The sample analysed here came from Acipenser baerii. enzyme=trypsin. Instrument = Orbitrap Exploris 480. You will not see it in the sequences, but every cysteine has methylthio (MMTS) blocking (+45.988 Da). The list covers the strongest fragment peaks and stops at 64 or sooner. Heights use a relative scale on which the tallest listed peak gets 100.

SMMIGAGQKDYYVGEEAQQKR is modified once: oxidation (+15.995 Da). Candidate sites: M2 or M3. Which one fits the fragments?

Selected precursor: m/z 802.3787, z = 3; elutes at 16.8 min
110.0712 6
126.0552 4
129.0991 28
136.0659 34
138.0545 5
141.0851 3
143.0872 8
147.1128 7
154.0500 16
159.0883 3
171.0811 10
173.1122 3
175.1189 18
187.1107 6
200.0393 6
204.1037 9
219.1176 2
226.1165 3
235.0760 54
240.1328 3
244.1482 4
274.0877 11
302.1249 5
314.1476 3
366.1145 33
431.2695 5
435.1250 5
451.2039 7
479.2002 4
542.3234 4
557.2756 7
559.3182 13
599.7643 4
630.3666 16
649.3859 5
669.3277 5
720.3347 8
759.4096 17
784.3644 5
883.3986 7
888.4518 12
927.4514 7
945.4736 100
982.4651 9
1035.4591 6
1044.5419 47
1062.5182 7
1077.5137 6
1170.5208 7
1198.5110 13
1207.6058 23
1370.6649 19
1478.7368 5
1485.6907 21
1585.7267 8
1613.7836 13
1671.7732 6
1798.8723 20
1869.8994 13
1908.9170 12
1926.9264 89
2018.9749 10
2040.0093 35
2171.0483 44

It is M2, and not M3, that fits b2 at 235.0760 and y19 at 2171.0483. The site is M2: SM(ox)MIGAGQKDYYVGEEAQQKR.

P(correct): 95%
Ion assignments:
| m/z | ion |
|---|---|
| 175.1189 | y1 |
| 235.0760 | b2 |
| 314.1476 | internal GAGQ |
| 366.1145 | b3 |
| 431.2695 | y3 |
| 451.2039 | a4 |
| 479.2002 | b4 |
| 599.7643 | b11++ |
| 630.3666 | y5 |
| 759.4096 | y6 |
| 888.4518 | y7 |
| 945.4736 | y8 |
| 1035.4591 | b10 |
| 1044.5419 | y9 |
| 1077.5137 | y19-NH3++ |
| 1170.5208 | a11 |
| 1198.5110 | b11 |
| 1207.6058 | y10 |
| 1370.6649 | y11 |
| 1485.6907 | y12 |
| 1613.7836 | y13 |
| 1798.8723 | y15 |
| 1869.8994 | y16 |
| 1908.9170 | y17-H2O |
| 1926.9264 | y17 |
| 2040.0093 | y18 |
| 2171.0483 | y19 |